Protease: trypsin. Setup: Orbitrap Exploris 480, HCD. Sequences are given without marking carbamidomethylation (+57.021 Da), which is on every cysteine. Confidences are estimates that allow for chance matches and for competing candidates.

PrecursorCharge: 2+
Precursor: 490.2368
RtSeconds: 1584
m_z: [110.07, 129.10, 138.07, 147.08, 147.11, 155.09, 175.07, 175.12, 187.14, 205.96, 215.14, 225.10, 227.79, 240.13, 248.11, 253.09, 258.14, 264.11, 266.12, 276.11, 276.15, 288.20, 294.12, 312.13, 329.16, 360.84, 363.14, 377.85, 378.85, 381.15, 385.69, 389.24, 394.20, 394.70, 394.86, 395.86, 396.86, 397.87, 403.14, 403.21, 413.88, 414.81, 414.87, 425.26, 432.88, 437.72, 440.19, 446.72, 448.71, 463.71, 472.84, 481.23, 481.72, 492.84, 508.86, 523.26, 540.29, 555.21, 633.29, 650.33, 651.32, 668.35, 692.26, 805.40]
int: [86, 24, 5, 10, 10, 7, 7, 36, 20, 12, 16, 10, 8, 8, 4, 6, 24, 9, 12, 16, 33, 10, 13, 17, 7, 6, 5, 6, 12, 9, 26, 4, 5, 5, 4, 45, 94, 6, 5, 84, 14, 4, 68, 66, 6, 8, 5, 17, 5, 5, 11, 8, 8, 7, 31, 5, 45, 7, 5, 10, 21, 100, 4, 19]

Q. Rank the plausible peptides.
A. {"SSHQDHLR": "very high"}

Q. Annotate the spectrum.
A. 668.35 y(5), 110.07 immonium H, 403.21 y(6)^2+, 425.26 y(3), 540.29 y(4), 175.12 y(1), 651.32 y(5)-NH3, 805.40 y(6), 312.13 b(3), 446.72 y(7)^2+, 294.12 b(3)-H2O, 266.12 HQ internal, 147.08 a(2), 225.10 SH internal, 650.33 y(5)-H2O, 288.20 y(2), 381.15 HQD internal, 437.72 y(7)-H2O^2+, 481.72 parent-NH3^2+, 481.23 parent-H2O^2+, 555.21 b(5), 175.07 b(2), 253.09 DH internal, 394.20 y(6)-H2O^2+, 394.70 y(6)-NH3^2+, 523.26 y(4)-NH3, 440.19 b(4), 692.26 b(6)

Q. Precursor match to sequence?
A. Since the calculated m/z is 490.2388, the error works out to -4.2 ppm.

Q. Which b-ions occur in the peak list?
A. b2, b3, b4, b5 and b6.